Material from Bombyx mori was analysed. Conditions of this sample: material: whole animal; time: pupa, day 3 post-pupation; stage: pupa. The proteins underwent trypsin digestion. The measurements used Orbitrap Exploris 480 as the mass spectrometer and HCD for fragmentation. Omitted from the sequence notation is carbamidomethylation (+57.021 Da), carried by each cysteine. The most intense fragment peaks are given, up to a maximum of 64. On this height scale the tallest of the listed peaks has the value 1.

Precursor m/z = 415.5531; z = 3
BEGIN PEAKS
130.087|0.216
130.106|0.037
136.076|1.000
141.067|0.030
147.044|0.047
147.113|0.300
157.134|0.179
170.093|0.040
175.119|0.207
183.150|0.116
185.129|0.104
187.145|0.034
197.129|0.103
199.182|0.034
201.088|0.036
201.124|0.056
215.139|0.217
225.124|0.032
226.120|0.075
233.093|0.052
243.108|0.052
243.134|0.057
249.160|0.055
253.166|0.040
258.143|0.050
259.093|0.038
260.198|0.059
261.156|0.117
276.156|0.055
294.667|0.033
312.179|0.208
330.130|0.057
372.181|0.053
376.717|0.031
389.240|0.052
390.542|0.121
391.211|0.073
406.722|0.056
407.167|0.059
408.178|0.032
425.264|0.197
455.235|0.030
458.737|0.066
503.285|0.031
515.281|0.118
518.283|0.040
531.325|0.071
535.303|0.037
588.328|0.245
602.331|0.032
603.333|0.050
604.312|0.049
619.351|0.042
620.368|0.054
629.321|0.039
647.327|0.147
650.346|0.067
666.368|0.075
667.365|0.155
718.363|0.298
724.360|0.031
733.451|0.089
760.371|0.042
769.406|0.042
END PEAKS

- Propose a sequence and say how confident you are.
  GGTLRPCLENK, near certain, 99%

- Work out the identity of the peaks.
  147.113 = y1, 130.087 = y1-NH3, 515.281 = y8^2, 261.156 = y2, 458.737 = y7^2, 760.371 = y6, 503.285 = y4, 724.360 = b7-H2O

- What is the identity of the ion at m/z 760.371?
  The signal at m/z 760.371 is annotated y6: the last 6 residues (PCLENK), charge 1+.